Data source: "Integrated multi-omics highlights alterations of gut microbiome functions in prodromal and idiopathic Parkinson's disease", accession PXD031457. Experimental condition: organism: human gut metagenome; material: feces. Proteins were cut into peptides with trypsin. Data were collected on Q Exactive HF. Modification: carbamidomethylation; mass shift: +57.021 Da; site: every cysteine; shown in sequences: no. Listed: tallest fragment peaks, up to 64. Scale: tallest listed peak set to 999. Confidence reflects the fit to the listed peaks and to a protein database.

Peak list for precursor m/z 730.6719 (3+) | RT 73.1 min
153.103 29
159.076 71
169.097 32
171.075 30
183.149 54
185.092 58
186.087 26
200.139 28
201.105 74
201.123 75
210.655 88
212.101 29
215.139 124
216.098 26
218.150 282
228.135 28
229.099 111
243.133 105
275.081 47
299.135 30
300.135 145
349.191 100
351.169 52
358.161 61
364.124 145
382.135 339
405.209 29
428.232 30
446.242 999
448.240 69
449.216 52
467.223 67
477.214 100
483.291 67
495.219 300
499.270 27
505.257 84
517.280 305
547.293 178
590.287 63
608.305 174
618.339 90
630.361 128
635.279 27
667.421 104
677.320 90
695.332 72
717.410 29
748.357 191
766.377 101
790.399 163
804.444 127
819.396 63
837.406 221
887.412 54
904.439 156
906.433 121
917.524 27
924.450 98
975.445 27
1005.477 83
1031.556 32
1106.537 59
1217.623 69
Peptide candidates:
1. EDHIISAASCTTNCLAPMAK | 0.99
PTMs: only the fixed ones | Monoisotopic mass: 2188.9915 Da | Matched intensity: 73% | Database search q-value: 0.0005 | Measured neutral mass: 2188.994 Da | Order not shown by the fragments: E1-H3, A19-K20
Matched peaks:
- y2 +AK, 218.15
- y3 +M, 349.19
- y4 +P, 446.24
- y5 +A, 517.28
- y6 +L, 630.36
- y7 +C, 790.40
- y8 +N, 904.44
- y9 +T, 1005.48
- y10 +T, 1106.54
- y14++, 748.36
- b3 +EDH, 382.14
- b4 +I, 495.22
- b5 +I, 608.31
- b6 +S, 695.33
- b7 +A, 766.38
- b8 +A, 837.41
- b9 +S, 924.45
- y2-H2O, 200.14
- y2-NH3, 201.12
- y4-H2O, 428.23
- y8-NH3, 887.41
- b3-H2O, 364.12
- b4-H2O, 477.21
- b5-H2O, 590.29
- b8-H2O, 819.40
- b9-H2O, 906.43
- a4, 467.22
- internal SA, 159.08
- internal AP, 169.10
- internal PM-CO, 201.11
- internal TN, 216.10
- internal PM, 229.10
- internal NC, 275.08
- internal APM, 300.14